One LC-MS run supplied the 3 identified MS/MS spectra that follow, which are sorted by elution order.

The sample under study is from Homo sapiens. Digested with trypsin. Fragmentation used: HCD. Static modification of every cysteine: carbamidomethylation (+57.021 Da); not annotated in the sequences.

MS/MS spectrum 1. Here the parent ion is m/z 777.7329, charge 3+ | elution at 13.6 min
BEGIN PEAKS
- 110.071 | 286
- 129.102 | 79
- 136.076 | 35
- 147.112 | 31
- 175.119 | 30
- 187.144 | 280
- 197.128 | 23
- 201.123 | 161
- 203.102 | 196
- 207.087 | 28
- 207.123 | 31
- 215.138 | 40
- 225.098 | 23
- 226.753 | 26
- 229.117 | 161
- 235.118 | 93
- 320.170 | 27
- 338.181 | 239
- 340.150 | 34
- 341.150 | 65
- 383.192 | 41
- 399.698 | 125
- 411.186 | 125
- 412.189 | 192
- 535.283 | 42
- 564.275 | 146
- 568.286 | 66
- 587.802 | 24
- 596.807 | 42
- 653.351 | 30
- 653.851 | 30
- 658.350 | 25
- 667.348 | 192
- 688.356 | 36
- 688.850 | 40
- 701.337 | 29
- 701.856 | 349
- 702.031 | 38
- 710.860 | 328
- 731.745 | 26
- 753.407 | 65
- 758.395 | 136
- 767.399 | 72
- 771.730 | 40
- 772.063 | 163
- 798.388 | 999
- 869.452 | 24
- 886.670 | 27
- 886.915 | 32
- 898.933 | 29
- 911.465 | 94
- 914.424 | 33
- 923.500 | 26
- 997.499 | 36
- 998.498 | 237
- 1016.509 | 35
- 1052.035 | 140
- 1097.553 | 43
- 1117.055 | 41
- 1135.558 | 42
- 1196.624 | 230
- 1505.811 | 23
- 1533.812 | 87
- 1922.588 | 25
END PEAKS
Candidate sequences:
#1 VEAGEQVREVVHSIPHPEYR, 0.99
Peak assignments: y6 798.388, b13-H2O^2 701.856, b13^2 710.860, imm(H) 110.071, y2 338.181, b9 998.498, b11 1196.624, b12^2 667.348, prec-NH3^3 772.063, a2 201.123, b2 229.117, y4 564.275, y18^2 1052.035, b14-H2O^2 758.395, y6^2 399.698, y7 911.465, int PH 235.118, b14 1533.812, b14^2 767.399, y9^2 568.286, b10 1097.553, y9 1135.558, prec-H2O^3 771.730, b18^2 997.499, imm(Y) 136.076, y17^2 1016.509, int PH-CO 207.123, y1 175.119, y5 701.337, int HS-H2O 207.087, y2-H2O 320.170, y15^2 923.500, b12-H2O^2 658.350, b8 869.452, int HS 225.098, a14 1505.811

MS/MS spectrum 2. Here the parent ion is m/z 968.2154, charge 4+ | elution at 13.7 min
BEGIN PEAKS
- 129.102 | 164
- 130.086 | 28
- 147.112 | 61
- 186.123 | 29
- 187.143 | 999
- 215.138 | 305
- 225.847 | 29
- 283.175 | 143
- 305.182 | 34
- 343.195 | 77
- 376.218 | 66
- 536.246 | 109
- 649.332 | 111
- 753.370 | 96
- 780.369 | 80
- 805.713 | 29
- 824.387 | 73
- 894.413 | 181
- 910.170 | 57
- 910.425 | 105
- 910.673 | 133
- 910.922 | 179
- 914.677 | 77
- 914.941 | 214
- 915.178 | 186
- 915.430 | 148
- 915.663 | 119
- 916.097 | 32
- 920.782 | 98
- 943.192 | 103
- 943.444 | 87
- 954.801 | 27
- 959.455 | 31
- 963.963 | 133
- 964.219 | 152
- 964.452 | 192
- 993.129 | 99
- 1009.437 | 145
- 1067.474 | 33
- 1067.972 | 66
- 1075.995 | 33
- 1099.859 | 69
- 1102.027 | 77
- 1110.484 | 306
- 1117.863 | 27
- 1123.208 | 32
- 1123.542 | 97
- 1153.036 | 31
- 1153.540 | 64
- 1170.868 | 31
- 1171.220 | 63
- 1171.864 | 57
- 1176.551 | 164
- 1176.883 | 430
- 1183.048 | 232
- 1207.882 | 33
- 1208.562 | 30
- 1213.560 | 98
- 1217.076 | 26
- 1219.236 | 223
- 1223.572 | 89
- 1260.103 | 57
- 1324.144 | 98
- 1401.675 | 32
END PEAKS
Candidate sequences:
#1 TLQCANIQLRSDEECRQVYPGKITDNMLCAGTK, 0.99
Peak assignments: a2 187.143, y30^3+i 1176.883, y10 1110.484, b2 215.138, b19^2 1183.048, y31^3 1219.236, y8 894.413, y1-H2O 129.102, y30^3 1176.551, prec-NH3^4+i 964.219, y9 1009.437, int PGK 283.175, prec-NH3^4 963.963, y6 649.332, y5 536.246, b23^3 920.782, b22^2 1324.144, y29^3+i 1123.542, y14^2 753.370, y11 1223.572, y24^3 943.444, y7 780.369, b3 343.195, y31^4 914.677, y4 376.218, y1 147.112, y3 305.182, y29^3 1123.208, int GK 186.123, y1-NH3 130.086

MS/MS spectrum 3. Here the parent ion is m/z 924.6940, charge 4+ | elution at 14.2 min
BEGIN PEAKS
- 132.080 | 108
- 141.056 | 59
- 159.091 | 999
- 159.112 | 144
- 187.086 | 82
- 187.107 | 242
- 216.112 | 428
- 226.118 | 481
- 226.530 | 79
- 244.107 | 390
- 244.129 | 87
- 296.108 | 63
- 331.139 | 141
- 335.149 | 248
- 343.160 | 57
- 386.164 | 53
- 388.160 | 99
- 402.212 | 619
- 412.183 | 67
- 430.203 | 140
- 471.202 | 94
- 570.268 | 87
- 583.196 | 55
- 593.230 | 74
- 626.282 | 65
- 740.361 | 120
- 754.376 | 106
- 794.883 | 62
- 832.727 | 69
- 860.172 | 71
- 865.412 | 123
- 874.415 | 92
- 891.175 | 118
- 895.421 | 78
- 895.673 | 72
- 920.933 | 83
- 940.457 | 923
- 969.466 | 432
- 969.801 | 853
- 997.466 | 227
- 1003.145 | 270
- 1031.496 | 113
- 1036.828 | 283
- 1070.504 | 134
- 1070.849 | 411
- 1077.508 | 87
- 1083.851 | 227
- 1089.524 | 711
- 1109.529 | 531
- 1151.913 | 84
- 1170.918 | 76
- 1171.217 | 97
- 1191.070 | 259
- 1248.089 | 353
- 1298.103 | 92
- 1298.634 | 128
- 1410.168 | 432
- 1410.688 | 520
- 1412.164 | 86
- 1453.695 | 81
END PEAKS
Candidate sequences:
#1 VSGWGTTTSPQVNYPKTLQCANIQLRSDEECR, 0.90
Peak assignments: imm(W) 159.091, y23^3 940.457, y24^3+i 969.801, y28^3 1089.524, a4 402.212, y18^2 1109.529, b3-H2O 226.118, y24^3 969.466, y23^2 1410.168, int GW-CO 216.112, int GW 244.107, y20^2 1248.089, y26^3 1036.828, y25^3 1003.145, y19^2 1191.070, y2 335.149, b2 187.107, a2 159.112, int SGW 331.139, b4 430.203, y27^3 1070.504, y21^3 865.412, int SGWG 388.160, b6-H2O 570.268, b3 244.129, y24^2 1453.695, y4 593.230